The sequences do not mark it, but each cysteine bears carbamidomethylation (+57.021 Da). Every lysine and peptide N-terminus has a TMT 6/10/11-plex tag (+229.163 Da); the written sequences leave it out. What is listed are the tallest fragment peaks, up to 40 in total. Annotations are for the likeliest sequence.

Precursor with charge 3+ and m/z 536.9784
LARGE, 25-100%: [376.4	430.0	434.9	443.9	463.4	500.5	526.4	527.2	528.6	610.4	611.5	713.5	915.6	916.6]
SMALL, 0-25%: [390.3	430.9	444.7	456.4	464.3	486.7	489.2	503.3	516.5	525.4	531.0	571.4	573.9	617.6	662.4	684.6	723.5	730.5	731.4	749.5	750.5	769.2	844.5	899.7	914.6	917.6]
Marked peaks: 376.4 y1; 390.3 a2; 434.9 b6-H2O 2+; 443.9 b6 2+; 463.4 y2; 464.3 y2 isotope; 500.5 b7 2+; 573.9 b8 2+; 610.4 y3; 611.5 y3 isotope; 617.6 b9 2+; 662.4 b4; 723.5 y4; 731.4 b5-H2O; 749.5 b5; 750.5 b5 isotope
Proposed sequence: STIMSHLFSK (0.99)
Molecular formula: C67[13C]8H123N15[15N]2O19S | Calculated mass: 1607.9111 Da | Precursor error: +1.4 ppm | Share of listed intensity explained: 55% | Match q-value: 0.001 | Protein match: Integrator complex subunit 1 (INTS1, Q8N201) | Location: 1097-1106 | Neutral mass: 1607.913 Da

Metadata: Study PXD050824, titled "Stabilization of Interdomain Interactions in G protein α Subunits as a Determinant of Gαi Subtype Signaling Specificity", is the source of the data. The sample under study is from Homo sapiens. Protein cleavage by trypsin. Tandem mass spectra were obtained on Orbitrap Fusion by means of CID fragmentation. Fragment tolerance: 0.5 m/z.